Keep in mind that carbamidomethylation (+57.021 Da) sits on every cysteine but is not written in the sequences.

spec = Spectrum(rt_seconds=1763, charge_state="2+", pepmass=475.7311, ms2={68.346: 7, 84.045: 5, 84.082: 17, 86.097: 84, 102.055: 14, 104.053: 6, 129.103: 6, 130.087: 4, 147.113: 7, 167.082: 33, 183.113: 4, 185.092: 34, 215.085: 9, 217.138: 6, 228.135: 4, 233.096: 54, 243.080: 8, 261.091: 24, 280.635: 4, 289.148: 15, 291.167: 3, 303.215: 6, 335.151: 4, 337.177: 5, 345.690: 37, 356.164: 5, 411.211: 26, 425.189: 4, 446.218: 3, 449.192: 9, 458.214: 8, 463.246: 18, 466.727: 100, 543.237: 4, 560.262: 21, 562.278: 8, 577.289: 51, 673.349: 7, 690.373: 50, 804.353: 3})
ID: EMLNCRK
Estimated confidence: 0.99
Modified residues: only the fixed ones; Error: +0.3 ppm; Share of listed intensity explained: 82%; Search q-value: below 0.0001; Neutral mass: 949.448 Da; Residues the ladder does not order: none
Marked peaks:
* 84.045 = imm E-H2O
* 84.082 = imm K-NH3
* 86.097 = imm L/I
* 102.055 = a1
* 104.053 = imm M
* 129.103 = y1-H2O
* 130.087 = y1-NH3
* 147.113 = y1
* 228.135 = int LN
* 233.096 = a2
* 243.080 = b2-H2O
* 261.091 = b2
* 280.635 = y4-NH3++
* 289.148 = y4++
* 303.215 = y2
* 337.177 = y5-NH3++
* 345.690 = y5++
* 356.164 = b3-H2O
* 411.211 = y6++
* 446.218 = y3-NH3
* 463.246 = y3
* 466.727 = p-H2O++
* 560.262 = y4-NH3
* 577.289 = y4
* 673.349 = y5-NH3
* 690.373 = y5
* 804.353 = b6

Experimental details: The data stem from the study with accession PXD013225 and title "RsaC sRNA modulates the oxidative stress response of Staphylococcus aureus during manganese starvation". The sample was prepared from Staphylococcus aureus. Experimental condition: material: cytoplasmic proteins; method: label-free nanoLC-MS/MS. Enzyme used for proteolysis: trypsin.